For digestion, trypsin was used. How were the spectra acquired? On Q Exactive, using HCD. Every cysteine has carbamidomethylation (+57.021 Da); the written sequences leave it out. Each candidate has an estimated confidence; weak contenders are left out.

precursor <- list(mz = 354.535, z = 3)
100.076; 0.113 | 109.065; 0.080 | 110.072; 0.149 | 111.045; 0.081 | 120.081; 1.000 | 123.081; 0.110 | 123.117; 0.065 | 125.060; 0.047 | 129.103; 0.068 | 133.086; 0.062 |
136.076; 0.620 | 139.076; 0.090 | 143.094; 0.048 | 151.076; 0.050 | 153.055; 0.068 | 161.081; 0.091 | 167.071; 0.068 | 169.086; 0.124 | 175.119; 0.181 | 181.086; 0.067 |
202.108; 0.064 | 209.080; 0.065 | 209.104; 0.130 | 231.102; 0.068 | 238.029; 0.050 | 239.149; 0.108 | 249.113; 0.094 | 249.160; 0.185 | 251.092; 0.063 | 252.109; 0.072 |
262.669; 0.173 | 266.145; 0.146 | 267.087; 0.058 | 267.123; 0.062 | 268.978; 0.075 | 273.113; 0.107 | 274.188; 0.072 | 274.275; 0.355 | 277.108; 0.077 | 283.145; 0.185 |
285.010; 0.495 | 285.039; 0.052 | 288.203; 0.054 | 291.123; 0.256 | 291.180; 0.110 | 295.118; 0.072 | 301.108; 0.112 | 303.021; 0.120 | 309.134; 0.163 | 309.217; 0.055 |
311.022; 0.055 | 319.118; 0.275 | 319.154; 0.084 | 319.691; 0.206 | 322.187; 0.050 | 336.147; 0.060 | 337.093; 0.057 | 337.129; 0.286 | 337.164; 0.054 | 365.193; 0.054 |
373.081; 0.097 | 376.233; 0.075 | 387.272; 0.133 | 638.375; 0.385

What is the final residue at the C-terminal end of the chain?
Arginine, i.e. R.

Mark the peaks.
  120.081 Imm-F
  136.076 Imm-Y
  638.375 y6
  319.691 y6²⁺
  283.145 a2
  175.119 y1
  262.669 y4²⁺
  110.072 Imm-H
  387.272 y3
  291.180 y5²⁺
  376.233 y7²⁺
  274.188 y2
  252.109 internal GGH
  365.193 internal IGGH

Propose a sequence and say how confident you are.
FYIGGHLVR
Match confidence: confident, 99%
Alternatives: none in contention

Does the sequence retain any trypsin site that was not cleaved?
Missed sites: 0.